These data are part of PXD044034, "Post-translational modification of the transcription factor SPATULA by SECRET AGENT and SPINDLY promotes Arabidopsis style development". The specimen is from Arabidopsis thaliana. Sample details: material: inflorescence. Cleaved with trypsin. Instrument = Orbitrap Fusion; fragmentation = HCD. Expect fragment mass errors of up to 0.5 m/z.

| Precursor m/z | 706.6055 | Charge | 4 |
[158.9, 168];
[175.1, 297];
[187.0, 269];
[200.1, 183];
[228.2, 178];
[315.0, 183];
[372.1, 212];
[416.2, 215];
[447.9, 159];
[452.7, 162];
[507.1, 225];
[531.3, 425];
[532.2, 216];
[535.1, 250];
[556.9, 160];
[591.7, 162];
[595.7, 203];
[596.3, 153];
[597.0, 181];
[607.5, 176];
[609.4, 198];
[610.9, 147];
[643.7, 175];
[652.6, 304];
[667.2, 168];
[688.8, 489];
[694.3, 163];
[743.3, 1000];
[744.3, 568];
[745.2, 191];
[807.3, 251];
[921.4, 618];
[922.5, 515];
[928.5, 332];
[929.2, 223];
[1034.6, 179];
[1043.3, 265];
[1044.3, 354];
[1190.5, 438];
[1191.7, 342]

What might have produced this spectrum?
LNIGHSNANITGEQALFDGQPDLKDR 99%

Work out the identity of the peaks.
[(175.1, "y1"), (200.1, "a2"), (228.2, "b2"), (372.1, "y6 2+"), (531.3, "y4"), (595.7, "y10 2+"), (597.0, "b12 2+"), (652.6, "y11 2+ or b13-H2O 2+"), (743.3, "y6"), (744.3, "y6 13C"), (807.3, "b8"), (921.4, "b9"), (928.5, "y8"), (1034.6, "b10"), (1043.3, "y9"), (1044.3, "y19 2+"), (1190.5, "y10"), (1191.7, "y10 13C")]

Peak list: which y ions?
y1, y4, y6, y8, y9, y10 and y19.

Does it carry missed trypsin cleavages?
1 (after K24).

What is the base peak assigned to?
The signal at m/z 743.3 is annotated y6: the last 6 residues (PDLKDR), charge 1+.

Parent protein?
Transcription factor SPATULA (SPT, Q9FUA4), residues 346 to 371 (shared; other genes: 3).